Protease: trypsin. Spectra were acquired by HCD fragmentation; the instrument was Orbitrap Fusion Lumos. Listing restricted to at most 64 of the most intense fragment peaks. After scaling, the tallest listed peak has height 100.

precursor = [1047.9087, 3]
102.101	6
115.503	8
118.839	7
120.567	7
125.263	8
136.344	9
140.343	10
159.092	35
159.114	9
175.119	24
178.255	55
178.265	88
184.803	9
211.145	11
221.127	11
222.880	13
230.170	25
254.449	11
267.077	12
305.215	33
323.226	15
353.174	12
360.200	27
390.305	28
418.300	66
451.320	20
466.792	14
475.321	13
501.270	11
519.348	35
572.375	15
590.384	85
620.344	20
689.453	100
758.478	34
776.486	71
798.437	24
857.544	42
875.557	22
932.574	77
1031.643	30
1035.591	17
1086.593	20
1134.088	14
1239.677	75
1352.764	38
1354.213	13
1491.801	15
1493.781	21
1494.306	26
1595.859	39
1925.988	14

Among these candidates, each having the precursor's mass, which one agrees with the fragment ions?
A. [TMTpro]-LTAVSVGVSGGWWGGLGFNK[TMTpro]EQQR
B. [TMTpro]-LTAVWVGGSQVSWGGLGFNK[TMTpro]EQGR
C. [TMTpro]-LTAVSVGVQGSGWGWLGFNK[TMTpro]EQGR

C

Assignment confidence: 0.99
Peaks accounted for:
imm(W)	159.092
y1	175.119
tag ion	305.215
y3	360.200
a1	390.305
b1	418.300
b2	519.348
b3-H2O	572.375
b3	590.384
y8++	620.344
b4	689.453
b5-H2O	758.478
b5	776.486
y11++	798.437
b6-H2O	857.544
b6	875.557
b7	932.574
b8	1031.643
y6	1035.591
y18++	1134.088
y8	1239.677
y9	1352.764
y23-NH3++	1354.213
y11	1595.859
y14	1925.988